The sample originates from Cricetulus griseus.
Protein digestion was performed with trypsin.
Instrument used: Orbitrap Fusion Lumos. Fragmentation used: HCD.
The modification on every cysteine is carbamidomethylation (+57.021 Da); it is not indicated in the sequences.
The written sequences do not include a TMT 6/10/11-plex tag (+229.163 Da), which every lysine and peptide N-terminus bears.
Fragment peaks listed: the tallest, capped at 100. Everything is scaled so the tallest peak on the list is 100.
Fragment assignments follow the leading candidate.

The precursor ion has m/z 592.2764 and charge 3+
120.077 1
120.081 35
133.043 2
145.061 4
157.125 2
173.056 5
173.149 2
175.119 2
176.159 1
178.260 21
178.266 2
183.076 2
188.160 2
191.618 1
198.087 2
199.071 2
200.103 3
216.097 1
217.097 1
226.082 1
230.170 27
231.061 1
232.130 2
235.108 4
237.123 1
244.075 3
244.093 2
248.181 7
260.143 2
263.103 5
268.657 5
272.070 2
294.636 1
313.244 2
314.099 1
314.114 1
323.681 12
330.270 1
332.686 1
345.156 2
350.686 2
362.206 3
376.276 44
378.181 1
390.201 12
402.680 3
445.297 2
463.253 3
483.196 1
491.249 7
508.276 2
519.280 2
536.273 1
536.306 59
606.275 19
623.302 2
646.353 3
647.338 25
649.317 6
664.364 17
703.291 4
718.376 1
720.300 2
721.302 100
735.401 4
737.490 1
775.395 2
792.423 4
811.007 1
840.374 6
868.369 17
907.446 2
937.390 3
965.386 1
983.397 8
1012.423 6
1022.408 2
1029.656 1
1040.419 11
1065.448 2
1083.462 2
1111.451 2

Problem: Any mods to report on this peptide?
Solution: Yes. Modification list: deamidation on N6.

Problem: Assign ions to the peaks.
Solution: 376.276 is y1+, 536.306 is y2+, 268.657 is y2++, 664.364 is y3+, 332.686 is y3++, 735.401 is y4+, 792.423 is y5+, 907.446 is y6+, 390.201 is b1+, 491.249 is b2+, 606.275 is b3+, 721.302 is b4+, 868.369 is b5+, 983.397 is b6+, 1040.419 is b7+, 1111.451 is b8+, 519.280 is y2-NH3+, 260.143 is y2-NH3++, 646.353 is y3-H2O+, 647.338 is y3-NH3+, 718.376 is y4-NH3+, 775.395 is y5-NH3+, 703.291 is b4-H2O+, 965.386 is b6-H2O+, 1022.408 is b7-H2O+, 362.206 is a1+, 463.253 is a2+, 840.374 is a5+, 1012.423 is a7+, 1083.462 is a8+, 145.061 is internal N[Deamidated]G-CO, 173.056 is internal N[Deamidated]G, 200.103 is internal AQ, 231.061 is internal DD, 235.108 is internal DF-CO, 244.093 is internal N[Deamidated]GA, 263.103 is internal DF, 120.081 is Imm-F, 133.043 is Imm-C(cam), 230.170 is cleaved tag

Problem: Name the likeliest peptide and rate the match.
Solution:
1. CTDDFN[Deamidated]GAQCK	99%

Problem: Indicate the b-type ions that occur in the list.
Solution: b1, b2, b3, b4, b5, b6, b7 and b8.

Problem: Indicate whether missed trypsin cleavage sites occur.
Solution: Zero.

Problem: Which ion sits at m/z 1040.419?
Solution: For m/z 1040.419, the assignment is b7+: the first 7 residues (CTDDFNG), charge 1+.